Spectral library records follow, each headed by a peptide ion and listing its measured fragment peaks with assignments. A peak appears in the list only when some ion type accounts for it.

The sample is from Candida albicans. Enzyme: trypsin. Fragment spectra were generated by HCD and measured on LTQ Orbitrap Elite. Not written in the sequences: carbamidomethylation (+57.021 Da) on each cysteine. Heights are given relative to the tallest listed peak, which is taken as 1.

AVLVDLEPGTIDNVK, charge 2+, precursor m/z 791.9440
picco 129.10: 0.317 [y1-H2O]
picco 130.09: 0.084 [y1-NH3]
picco 143.12: 0.307 [a2]
picco 147.11: 0.181 [y1]
picco 171.11: 0.660 [b2]
picco 238.12: 0.036 [internal-PGT-H2O]
picco 256.13: 0.052 [internal-PGT]
picco 284.20: 0.702 [b3]
picco 328.19: 0.325 [internal-LVD]
picco 343.16: 0.097 [internal-IDN]
picco 343.20: 0.039 [y3-NH3]
picco 355.27: 0.056 [a4]
picco 358.16: 0.069 [internal-DLE]
picco 360.23: 0.120 [y3]
picco 369.22: 0.047 [internal-PGTI]
picco 383.27: 0.064 [b4]
picco 475.25: 0.122 [y4]
picco 484.24: 0.129 [internal-PGTID]
picco 498.30: 0.077 [b5]
picco 588.33: 0.058 [y5]
picco 598.29: 0.047 [internal-PGTIDN]
picco 611.38: 0.034 [b6]
picco 746.41: 0.069 [y7]
picco 825.46: 0.069 [y8-H2O]
picco 826.44: 0.098 [y8-NH3]
picco 843.46: 1.000 [y8]
picco 954.49: 0.104 [y9-H2O]
picco 972.50: 0.149 [y9]
picco 1085.59: 0.112 [y10]
picco 1200.62: 0.266 [y11]
picco 1299.68: 0.107 [y12]
Certainty: high, 95%

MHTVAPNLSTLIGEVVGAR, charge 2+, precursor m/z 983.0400
picco 101.07: 0.072 [internal-GA-CO]
picco 102.06: 0.039 [E immonium]
picco 110.07: 0.286 [H immonium]
picco 129.07: 0.030 [internal-GA]
picco 169.10: 0.040 [internal-AP]
picco 173.13: 0.068 [internal-TV-CO]
picco 175.12: 0.118 [y1]
picco 197.13: 0.057 [internal-TL-H2O]
picco 200.14: 0.035 [internal-NL-CO]
picco 201.12: 0.076 [internal-TV]
picco 212.10: 0.079 [internal-PN]
picco 215.14: 0.084 [internal-TL]
picco 221.11: 0.045 [internal-HT-H2O]
picco 228.14: 0.041 [internal-NL]
picco 229.12: 0.044 [internal-EV]
picco 239.12: 0.116 [internal-HT]
picco 241.11: 0.105 [a2]
picco 269.11: 1.000 [b2]
picco 303.18: 0.048 [y3]
picco 325.19: 0.042 [internal-PNL]
picco 352.15: 0.212 [b3-H2O]
picco 370.16: 0.448 [b3]
picco 402.25: 0.033 [y4]
picco 409.22: 0.079 [internal-HTVA]
picco 451.21: 0.210 [b4-H2O]
picco 469.23: 0.112 [b4]
picco 501.32: 0.066 [y5]
picco 512.27: 0.069 [a5]
picco 522.25: 0.161 [b5-H2O]
picco 540.26: 0.243 [b5]
picco 687.39: 0.097 [y7]
picco 800.46: 0.077 [y8]
picco 913.54: 0.040 [y9]
picco 974.03: 0.035 [precursor-H2O 2+]
picco 1101.63: 0.110 [y11]
picco 1425.82: 0.917 [y14]
picco 1496.85: 0.348 [y15]
picco 1595.93: 0.119 [y16]
picco 1596.93: 0.137 [y16 iso1]
picco 1679.94: 0.029 [y17-NH3]
picco 1696.97: 0.186 [y17]
Certainty: very high, 99%

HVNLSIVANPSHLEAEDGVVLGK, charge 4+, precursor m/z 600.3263
picco 102.06: 0.260 [E immonium]
picco 110.07: 1.000 [H immonium]
picco 129.10: 0.792 [y1-H2O]
picco 130.09: 0.249 [y1-NH3]
picco 147.11: 0.541 [y1]
picco 204.14: 0.882 [y2]
picco 209.14: 0.384 [a2]
picco 237.14: 0.609 [b2]
picco 267.15: 0.300 [b5-H2O 2+]
picco 276.15: 0.261 [b5 2+]
picco 285.16: 0.355 [internal-VAN]
picco 317.22: 0.663 [y3]
picco 351.18: 0.267 [b3]
picco 416.29: 0.329 [y4]
picco 464.26: 0.442 [b4]
picco 533.29: 0.913 [b5-H2O]
picco 551.30: 0.739 [b5]
picco 633.84: 0.263 [y12 2+]
picco 646.37: 0.662 [b6-H2O]
picco 664.38: 0.653 [b6]
picco 725.88: 0.569 [y14 2+]
picco 818.42: 0.273 [y16 2+]
picco 1016.53: 0.222 [y10]
Certainty: very high, 99%